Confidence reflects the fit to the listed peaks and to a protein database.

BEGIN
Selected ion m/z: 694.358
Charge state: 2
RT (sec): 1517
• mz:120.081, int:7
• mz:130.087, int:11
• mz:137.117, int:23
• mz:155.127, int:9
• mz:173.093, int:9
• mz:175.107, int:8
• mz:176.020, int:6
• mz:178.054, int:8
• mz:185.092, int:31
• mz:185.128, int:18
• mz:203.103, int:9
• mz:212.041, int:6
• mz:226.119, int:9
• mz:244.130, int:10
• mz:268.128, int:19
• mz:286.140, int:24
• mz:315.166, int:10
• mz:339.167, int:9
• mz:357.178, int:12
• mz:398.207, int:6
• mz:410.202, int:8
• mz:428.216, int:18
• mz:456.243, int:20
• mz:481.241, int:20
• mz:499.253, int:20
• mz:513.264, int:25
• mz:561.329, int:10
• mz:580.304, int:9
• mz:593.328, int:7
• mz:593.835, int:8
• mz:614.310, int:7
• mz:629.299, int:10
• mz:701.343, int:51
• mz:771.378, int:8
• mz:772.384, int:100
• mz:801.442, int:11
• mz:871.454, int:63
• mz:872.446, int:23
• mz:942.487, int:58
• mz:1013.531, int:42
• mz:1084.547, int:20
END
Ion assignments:
185.128 y1
456.243 y4
513.264 y5
614.310 y6
701.343 y7
772.384 y8
871.454 y9
942.487 y10
1013.531 y11
1084.547 y12
203.103 b2
185.092 b2-H2O
286.140 b3-H2O
357.178 b4-H2O
428.216 b5-H2O
499.253 b6-H2O
175.107 a2
173.093 TA internal
226.119 TAA-H2O internal
244.130 TAA internal
315.166 TAAA internal
Peptide candidates:
#1 TTTAAAVASTGPSSR[+10.0083]	99%
Modifications: a heavy SILAC label on R15
Intensity explained: 72%
Backbone bonds with an ion: 11 of 14
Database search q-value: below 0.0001
Protein: Microtubule-associated protein 4 (MAP4, P27816)
Residues: 810-824
Neutral mass: 1386.701 Da
Order taken from the database: P12-S14

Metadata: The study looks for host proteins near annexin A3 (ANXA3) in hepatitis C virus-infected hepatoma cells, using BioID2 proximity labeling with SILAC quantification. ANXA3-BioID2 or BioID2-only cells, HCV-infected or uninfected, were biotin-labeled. Recorded for this sample: organism: Homo sapiens; hepatitis C virus; strain: Huh7.5; material: cell lysate streptavidin pull-down; extract: biotinylated proteins, streptavidin enrichment, in-gel trypsin digest. The peptides result from digestion with trypsin. Mass spectrometer: Q Exactive. Fragmentation method: HCD.